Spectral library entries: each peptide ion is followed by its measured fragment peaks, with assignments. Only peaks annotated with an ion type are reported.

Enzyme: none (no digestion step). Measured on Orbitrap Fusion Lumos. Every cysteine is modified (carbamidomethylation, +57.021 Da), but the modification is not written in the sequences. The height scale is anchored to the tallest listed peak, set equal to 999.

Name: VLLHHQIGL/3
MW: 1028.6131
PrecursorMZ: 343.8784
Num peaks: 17
110.071 647 immonium H
132.102 915 y1
185.164 999 a2
189.123 329 y2
213.159 402 b2
364.234 304 internal-LLH
364.712 144 b6++
388.208 500 internal-LHH
403.181 246 internal-HHQ
435.306 121 a4
463.300 313 b4
501.293 125 internal-LLHH
516.266 489 internal-LHHQ
572.364 516 a5
600.359 630 b5
700.424 199 a6
728.421 313 b6
Reliability: very high

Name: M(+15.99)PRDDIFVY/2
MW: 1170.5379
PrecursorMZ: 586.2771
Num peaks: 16
120.081 181 immonium F
136.075 80 immonium Y
182.081 149 y1
219.149 28 internal-FV-CO
247.143 18 internal-FV
281.149 82 y2
567.250 14 b5-CH4SO
631.248 193 b5
680.331 16 b6-CH4SO
744.332 512 b6
827.402 94 b7-CH4SO
863.405 192 a7
891.400 999 b7
926.470 45 b8-CH4SO
962.473 136 a8
990.467 234 b8
Reliability: very high

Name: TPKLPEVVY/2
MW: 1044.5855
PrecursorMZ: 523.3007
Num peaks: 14
136.076 188 immonium Y
171.113 38 a2
182.081 249 y1
281.149 110 y2
326.169 45 internal-PEV
327.202 47 b3
339.239 33 internal-PKL
425.240 33 internal-PEVV
440.286 97 b4
664.405 72 internal-PKLPEV
666.379 388 b6
737.459 117 a7
765.450 999 b7
864.520 195 b8
Reliability: very high

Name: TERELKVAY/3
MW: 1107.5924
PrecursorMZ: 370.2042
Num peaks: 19
136.075 999 immonium Y
182.081 711 y1
203.102 134 a2
253.117 261 y2
387.198 127 b3
428.747 87 b7++
488.244 74 a4
516.240 178 b4
527.329 150 internal-RELK
528.277 160 internal-EREL
601.329 251 a5
611.313 130 b5-H2O
629.324 263 b5
739.408 175 b6-H2O
757.419 354 b6
838.475 494 b7-H2O
927.521 142 b8
989.540 88 y8-H2O
1007.549 228 y8
Reliability: very high